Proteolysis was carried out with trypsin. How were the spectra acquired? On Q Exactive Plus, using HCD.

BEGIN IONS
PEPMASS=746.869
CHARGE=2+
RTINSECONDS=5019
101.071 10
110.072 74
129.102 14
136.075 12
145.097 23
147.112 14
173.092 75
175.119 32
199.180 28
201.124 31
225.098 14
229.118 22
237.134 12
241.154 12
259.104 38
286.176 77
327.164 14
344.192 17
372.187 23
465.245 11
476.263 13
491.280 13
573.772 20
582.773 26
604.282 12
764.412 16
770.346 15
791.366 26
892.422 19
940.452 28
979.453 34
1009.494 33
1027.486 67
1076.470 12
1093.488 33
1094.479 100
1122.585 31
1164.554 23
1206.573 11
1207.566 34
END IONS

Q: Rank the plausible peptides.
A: TALIN(+0.98)STGEEVAMR, near certain

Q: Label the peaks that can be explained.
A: 145.097 -> a2+, 173.092 -> b2+, 175.119 -> y1+, 201.124 -> internal IN(+0.98)-CO, 229.118 -> internal IN(+0.98), 286.176 -> b3+, 476.263 -> y4+, 604.282 -> y11++, 791.366 -> y7+, 892.422 -> y8+, 979.453 -> y9+, 1076.470 -> y10-H2O+, 1094.479 -> y10+, 1207.566 -> y11+

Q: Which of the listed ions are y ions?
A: y1, y4, y7, y8, y9, y10 and y11.

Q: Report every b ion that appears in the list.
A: b2 and b3.

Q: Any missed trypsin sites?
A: It has none.